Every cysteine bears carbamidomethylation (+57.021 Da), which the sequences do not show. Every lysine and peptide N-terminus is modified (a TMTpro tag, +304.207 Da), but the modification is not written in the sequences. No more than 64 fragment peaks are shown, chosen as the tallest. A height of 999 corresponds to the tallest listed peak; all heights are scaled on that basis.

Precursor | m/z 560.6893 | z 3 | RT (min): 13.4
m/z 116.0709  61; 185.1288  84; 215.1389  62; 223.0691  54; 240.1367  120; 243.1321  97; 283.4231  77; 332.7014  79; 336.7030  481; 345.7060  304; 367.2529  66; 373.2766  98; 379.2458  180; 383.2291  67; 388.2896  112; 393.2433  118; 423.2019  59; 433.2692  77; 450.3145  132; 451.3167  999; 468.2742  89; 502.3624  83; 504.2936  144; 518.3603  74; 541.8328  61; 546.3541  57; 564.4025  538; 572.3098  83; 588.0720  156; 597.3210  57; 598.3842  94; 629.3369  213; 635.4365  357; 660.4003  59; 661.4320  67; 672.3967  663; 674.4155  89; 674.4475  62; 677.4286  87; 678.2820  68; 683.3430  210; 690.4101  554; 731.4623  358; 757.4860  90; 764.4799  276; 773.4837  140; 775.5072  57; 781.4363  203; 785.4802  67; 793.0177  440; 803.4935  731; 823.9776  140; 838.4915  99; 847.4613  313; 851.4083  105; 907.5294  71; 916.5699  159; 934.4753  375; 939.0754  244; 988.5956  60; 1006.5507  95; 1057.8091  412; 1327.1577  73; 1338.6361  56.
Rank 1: QLGSLIEALK (confident, 99%)
Mods: only the fixed ones; Molecular formula: C64[13C]14H136N14[15N]4O21; Monoisotopic mass: 1679.0479 Da; Precursor mass error: -1.1 ppm; Bond coverage: 8 of 9; From protein: E3 ubiquitin-protein ligase TRIM38 (TRIM38, O00635); Location: 76-85; Species: Homo sapiens
Fragment matches: y1 at 451.3167, y2 at 564.4025, y3 at 635.4365, y4 at 764.4799, b1 at 433.2692, b2 at 546.3541, b4 at 690.4101, b5 at 803.4935, b6 at 916.5699, b4-H2O at 672.3967, b5-H2O at 785.4802, a2 at 518.3603

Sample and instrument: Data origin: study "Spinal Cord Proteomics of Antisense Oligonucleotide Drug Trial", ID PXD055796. organism=Homo sapiens. Conditions of this sample: run type: fraction series; material: spinal cord tissue; extract: high-pH reversed-phase peptide fraction; fraction: 25. The proteins were cleaved with trypsin. Instrument: Orbitrap Astral (fragmentation by HCD).